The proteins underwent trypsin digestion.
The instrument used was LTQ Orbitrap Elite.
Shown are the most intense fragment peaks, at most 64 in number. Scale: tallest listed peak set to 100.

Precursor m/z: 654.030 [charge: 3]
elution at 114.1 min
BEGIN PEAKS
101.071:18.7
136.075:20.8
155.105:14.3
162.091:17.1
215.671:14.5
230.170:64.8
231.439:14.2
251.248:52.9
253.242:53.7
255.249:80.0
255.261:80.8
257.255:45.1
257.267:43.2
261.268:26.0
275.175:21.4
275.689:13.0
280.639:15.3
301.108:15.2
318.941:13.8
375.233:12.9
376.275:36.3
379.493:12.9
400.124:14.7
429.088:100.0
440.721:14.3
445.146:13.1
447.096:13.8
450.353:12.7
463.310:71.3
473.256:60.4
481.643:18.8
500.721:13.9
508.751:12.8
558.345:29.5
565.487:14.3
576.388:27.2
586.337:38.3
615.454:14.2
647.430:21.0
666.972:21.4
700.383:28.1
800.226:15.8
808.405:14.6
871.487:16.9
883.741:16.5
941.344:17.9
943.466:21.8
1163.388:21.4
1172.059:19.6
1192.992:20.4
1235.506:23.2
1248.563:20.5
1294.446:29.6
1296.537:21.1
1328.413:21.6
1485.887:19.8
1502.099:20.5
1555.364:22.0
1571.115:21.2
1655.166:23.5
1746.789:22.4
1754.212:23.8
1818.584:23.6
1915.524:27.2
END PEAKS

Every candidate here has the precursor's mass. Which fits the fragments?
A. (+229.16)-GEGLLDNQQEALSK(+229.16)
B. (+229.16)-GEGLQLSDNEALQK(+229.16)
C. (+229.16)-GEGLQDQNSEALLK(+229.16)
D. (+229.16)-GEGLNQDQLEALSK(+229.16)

Chosen: D ((+229.16)-GEGLNQDQLEALSK(+229.16)).

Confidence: very high
Explained peaks: 463.310: y2; 230.170: intact tag; 473.256: b3; 586.337: b4; 376.275: y1; 558.345: a4; 700.383: b5; 576.388: y3; 943.466: b7; 647.430: y4; 101.071: Q immonium